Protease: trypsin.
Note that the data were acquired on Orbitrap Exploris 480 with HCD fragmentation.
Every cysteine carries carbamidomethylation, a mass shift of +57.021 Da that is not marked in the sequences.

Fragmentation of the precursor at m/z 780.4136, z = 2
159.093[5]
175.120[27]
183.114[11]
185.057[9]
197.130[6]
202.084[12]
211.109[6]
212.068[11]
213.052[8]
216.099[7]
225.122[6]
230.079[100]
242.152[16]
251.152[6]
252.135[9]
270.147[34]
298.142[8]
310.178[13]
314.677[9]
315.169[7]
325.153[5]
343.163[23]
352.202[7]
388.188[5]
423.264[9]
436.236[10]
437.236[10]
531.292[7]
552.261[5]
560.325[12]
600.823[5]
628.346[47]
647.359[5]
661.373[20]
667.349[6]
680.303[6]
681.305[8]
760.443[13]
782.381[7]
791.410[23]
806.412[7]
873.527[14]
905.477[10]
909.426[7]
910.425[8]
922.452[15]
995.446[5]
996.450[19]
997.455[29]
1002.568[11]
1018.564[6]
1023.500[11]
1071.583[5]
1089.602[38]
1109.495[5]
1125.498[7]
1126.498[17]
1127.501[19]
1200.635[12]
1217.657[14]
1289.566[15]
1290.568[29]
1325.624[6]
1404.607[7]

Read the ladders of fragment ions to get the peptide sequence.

Taking the precursor at m/z 780.4136 with its charge of 2+, we get a neutral mass of 1558.813 Da.

For the y series, read from the C-terminus and start from water plus a proton (19.018):
y2 310.178: +291.160 = a gap that may be K + Y (this step gives no order)
y3 423.264: +113.086 = L/I
y4 560.325: +137.061 = H
y5 661.373: +101.048 = T
y6 760.443: +99.070 = V
y7 873.527: +113.084 = L/I
y8 1002.568: +129.041 = E
y9 1089.602: +87.034 = S
y10 1217.657: +128.055 = Q
From the end of the y ladder to the whole peptide (MH+): 342.16 = a gap that may be R + W (this step gives no order)

b ladder, read from the N-terminal end, beginning with a proton (1.007):
b2 230.079: +229.072 = a gap that may be D + N (this step gives no order)
b3 343.163: +113.084 = L/I

Putting the steps together: (229.072 Da)LQSELVTHL(291.160 Da). This is not a full sequence. Mass does not tell L from I, so L stands for either.

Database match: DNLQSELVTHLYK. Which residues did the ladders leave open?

Gap 229.072 -> DN (229.070)
Gap 291.160 -> YK (291.158)
The peptide's calculated mass is 1558.799 Da.

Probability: 99%
Labelled peaks:
230.079 b2
1089.602 y9
343.163 b3
661.373 y5
1217.657 y10
873.527 y7
760.443 y6
310.178 y2
560.325 y4
1200.635 y10-NH3
202.084 a2
212.068 b2-H2O
1002.568 y8
423.264 y3
213.052 b2-NH3
315.169 a3
782.381 b7-H2O
352.202 int. THL
600.823 y10-NH3(2+)
1071.583 y9-H2O
325.153 b3-H2O